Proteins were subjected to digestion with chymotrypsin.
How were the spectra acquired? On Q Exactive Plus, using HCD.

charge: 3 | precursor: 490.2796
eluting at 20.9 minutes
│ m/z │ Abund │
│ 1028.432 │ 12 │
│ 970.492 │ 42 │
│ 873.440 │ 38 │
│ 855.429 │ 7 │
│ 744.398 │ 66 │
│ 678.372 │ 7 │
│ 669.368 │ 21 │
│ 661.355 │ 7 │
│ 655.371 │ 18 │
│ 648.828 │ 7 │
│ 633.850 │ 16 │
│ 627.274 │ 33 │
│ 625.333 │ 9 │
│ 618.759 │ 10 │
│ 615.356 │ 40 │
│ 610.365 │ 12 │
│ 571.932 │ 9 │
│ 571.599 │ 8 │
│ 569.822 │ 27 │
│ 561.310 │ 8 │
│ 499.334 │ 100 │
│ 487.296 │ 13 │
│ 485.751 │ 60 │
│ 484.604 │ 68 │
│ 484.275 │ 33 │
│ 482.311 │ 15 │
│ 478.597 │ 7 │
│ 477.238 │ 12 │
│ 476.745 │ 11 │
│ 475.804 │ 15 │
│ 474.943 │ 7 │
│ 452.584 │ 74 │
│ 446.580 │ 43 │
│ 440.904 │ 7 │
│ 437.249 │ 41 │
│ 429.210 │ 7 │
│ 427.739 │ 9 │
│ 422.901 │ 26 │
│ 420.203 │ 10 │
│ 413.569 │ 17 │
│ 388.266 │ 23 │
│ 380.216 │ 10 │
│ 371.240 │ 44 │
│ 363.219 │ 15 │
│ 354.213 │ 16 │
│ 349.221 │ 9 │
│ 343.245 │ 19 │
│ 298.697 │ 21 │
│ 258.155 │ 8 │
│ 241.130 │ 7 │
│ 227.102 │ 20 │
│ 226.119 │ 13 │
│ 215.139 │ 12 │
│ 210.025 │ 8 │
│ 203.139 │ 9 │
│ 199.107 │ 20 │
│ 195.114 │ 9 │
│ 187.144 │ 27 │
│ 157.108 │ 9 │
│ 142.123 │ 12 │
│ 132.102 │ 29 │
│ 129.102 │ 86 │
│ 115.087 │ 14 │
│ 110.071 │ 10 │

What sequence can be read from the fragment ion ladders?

The precursor ion (m/z 490.2796, charge 3+) has a neutral mass of 1467.817 Da.

The y series is read from the C-terminus and starts from water plus a proton (19.018):
y1 132.102: +113.084 = L/I
y2 203.139: +71.037 = A
y4 487.296: +284.157 = a gap that may be Q + R (this step gives no order)
y5 615.356: +128.060 = Q
y6 744.398: +129.042 = E
y7 873.440: +129.042 = E
y8 970.492: +97.052 = P
Subtracting the last y ion from MH+: 498.33 = a gap that this step does not resolve

Beginning at a proton (1.007), read the b ions from the N-terminus:
b2 258.155: +257.148 = a gap that may be E + K, or R + T (this step gives no order)
b3 371.240: +113.085 = L/I
b4 499.334: +128.094 = K

The steps fix [257.148]LKPEEQ[284.157]AL, where a mass stands for residues that they leave open. Read L as L or I.

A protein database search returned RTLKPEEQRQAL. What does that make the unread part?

RT weighs 257.149, for the gap of 257.148.
RQ weighs 284.160, for the gap of 284.157.
Whole peptide: calculated 1467.816 Da, measured 1467.817.

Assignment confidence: 0.99
Ions assigned:
| m/z | ion |
|---|---|
| 132.102 | y1 |
| 203.139 | y2 |
| 487.296 | y4 |
| 615.356 | y5 |
| 744.398 | y6 |
| 873.440 | y7 |
| 970.492 | y8 |
| 485.751 | y8²⁺ |
| 258.155 | b2 |
| 371.240 | b3 |
| 499.334 | b4 |
| 298.697 | b5²⁺ |
| 363.219 | b6²⁺ |
| 427.739 | b7²⁺ |
| 569.822 | b9²⁺ |
| 633.850 | b10²⁺ |
| 669.368 | b11²⁺ |
| 855.429 | y7-H2O |
| 476.745 | y8-H2O²⁺ |
| 477.238 | y8-NH3²⁺ |
| 241.130 | b2-NH3 |
| 354.213 | b3-NH3 |
| 482.311 | b4-NH3 |
| 561.310 | b9-NH3²⁺ |
| 625.333 | b10-NH3²⁺ |
| 343.245 | a3 |
| 484.275 | p-H2O³⁺ |
| 484.604 | p-NH3³⁺ |
| 187.144 | internal TL-CO |
| 199.107 | internal PE-CO |
| 215.139 | internal TL |
| 227.102 | internal PE |